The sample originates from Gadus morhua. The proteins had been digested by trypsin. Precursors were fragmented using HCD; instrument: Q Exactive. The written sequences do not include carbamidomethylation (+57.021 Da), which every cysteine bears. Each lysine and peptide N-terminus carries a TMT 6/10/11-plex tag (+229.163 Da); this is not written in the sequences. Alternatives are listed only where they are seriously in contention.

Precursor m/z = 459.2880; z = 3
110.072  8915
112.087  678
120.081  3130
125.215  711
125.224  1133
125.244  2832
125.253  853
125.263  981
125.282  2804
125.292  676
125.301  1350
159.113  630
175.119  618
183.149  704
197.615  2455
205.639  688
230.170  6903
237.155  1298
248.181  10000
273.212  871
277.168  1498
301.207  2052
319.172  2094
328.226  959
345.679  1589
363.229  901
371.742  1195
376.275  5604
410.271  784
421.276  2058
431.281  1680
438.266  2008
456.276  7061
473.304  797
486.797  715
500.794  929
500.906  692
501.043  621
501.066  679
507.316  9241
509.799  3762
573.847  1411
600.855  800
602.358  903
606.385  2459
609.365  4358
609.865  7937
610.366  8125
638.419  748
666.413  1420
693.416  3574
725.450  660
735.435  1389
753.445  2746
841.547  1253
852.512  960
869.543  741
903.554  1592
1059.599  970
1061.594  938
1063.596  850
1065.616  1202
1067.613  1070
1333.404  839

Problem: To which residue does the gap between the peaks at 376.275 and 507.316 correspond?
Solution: They sit 131.041 apart, and that matches methionine (M) (residue mass 131.040).

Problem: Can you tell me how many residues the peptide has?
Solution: Residue count: 8.

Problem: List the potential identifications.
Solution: SRPLSVMK
Match probability: 99%
Alternative assignments: none

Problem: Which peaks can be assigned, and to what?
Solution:
m/z 112.087: immonium R-NH3
m/z 230.170: tag ion
m/z 237.155: b2++
m/z 277.168: b3-NH3++
m/z 376.275: y1
m/z 456.276: b2-NH3
m/z 473.304: b2
m/z 500.794: b7++
m/z 507.316: y2
m/z 606.385: y3
m/z 666.413: b4-NH3
m/z 693.416: y4
m/z 753.445: b5-NH3
m/z 841.547: a6
m/z 852.512: b6-NH3
m/z 869.543: b6
m/z 903.554: y6

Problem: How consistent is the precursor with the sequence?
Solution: With a calculated m/z of 459.2880, the error comes to -0.1 ppm.